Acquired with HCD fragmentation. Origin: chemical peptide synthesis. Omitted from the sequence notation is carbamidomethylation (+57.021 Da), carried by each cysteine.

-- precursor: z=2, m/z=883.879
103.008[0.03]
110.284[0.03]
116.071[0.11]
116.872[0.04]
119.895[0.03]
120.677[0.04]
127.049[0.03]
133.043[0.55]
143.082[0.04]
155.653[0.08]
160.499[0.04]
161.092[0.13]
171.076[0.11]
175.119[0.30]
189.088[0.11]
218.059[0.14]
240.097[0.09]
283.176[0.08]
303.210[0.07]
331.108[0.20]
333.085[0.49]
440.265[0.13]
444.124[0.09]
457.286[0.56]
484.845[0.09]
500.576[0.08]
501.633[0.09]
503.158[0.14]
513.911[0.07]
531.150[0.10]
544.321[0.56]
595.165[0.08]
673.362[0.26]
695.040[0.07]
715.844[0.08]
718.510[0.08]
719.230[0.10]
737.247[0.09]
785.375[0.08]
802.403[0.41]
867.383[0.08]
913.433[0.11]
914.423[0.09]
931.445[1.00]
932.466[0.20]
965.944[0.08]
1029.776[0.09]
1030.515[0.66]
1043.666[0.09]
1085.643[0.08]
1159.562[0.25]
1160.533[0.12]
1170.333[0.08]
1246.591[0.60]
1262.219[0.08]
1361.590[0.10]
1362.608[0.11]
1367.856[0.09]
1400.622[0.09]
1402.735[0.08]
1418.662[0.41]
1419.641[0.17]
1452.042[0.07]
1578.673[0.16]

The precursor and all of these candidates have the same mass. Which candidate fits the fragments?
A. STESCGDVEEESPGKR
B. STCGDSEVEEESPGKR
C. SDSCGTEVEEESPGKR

(B)
How many b and y ions match? 12 for A, 14 for B and 10 for C.

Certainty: almost certain
Annotated peaks: y1 175.119, y2 303.210, y4 457.286, y5 544.321, y6 673.362, y7 802.403, y8 931.445, y9 1030.515, y10 1159.562, y11 1246.591, y13 1418.662, y14 1578.673, b2 189.088, b7 737.247, y4-NH3 440.265, y7-NH3 785.375, y8-H2O 913.433, y8-NH3 914.423, y13-H2O 1400.622, b2-H2O 171.076, b3-H2O 331.108, b5-H2O 503.158, b7-H2O 719.230, a2 161.092, int CG 218.059, int PGK 283.176, int CGD 333.085, imm C(cam) 133.043